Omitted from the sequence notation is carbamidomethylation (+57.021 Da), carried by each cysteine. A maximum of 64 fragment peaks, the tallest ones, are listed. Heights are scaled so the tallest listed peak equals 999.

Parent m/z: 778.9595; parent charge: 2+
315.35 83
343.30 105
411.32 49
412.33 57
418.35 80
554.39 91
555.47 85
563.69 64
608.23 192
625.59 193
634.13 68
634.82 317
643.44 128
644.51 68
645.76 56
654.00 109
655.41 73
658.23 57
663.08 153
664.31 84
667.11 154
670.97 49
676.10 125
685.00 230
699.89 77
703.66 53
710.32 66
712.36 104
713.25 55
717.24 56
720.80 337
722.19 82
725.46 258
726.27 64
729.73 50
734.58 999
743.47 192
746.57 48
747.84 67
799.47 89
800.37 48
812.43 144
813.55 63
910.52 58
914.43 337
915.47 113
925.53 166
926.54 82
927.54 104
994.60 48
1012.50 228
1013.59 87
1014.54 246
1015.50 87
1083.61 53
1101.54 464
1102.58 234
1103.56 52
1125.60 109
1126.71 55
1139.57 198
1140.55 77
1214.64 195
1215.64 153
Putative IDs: {"ASAILSSQRPKKTVA": "near certain, 99%"}
Molecular formula: C67H121N21O21; Precursor mass error: -0.1 ppm; Backbone bonds with an ion: 11 of 14; Source protein: Large ribosomal subunit protein eL28 (rpl44, O14069); Residues: 120-134; Observed mass: 1555.904 Da
Fragment annotation:
634.82: b12(2+)
643.44: y6
644.51: y6 13C
685.00: b13(2+)
699.89: y13(2+)
734.58: b14(2+) or y14-H2O(2+)
743.47: y14(2+)
799.47: y7
800.37: y7 13C
910.52: y8-NH3
914.43: b9
915.47: b9 13C
927.54: y8
994.60: b10-NH3
1014.54: y9
1015.50: y9 13C
1083.61: y10-H2O
1101.54: y10
1102.58: y10 13C
1139.57: b11
1140.55: b11 13C
1214.64: y11
1215.64: y11 13C

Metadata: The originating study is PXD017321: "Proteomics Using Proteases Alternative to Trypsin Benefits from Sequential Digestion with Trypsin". The sample derives from Schizosaccharomyces pombe OY26. How were the spectra acquired? On LTQ Orbitrap Elite, using CID. The fragment scans are low resolution (about ±0.5 m/z).